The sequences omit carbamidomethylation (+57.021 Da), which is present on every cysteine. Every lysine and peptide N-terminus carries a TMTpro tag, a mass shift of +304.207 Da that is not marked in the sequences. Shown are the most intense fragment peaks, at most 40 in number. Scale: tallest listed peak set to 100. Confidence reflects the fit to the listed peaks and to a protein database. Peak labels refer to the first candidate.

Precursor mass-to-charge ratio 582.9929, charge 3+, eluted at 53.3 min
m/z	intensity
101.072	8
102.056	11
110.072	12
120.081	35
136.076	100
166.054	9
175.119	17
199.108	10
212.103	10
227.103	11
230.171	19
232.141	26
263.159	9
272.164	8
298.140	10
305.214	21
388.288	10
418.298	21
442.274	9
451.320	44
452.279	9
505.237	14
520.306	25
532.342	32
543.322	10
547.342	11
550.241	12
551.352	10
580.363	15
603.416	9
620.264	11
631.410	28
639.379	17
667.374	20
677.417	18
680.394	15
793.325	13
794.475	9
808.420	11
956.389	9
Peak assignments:
m/z 102.056: imm(E)
m/z 136.076: imm(Y)
m/z 305.214: intact tag
m/z 418.298: b_1
m/z 451.320: y_1
m/z 547.342: b_2
m/z 580.363: y_2
m/z 677.417: y_3
m/z 808.420: b_4
Sequence: LEM(+15.99)NYVPEK, secure, 99%
Mass error: +2.8 ppm
Backbone bonds with an ion: 6 of 8

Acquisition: Biological source: Arabidopsis thaliana. Recorded for this sample: material: seedlings; medium: MS solid medium. enzyme=trypsin. Fragmentation: HCD; instrument: Q Exactive HF.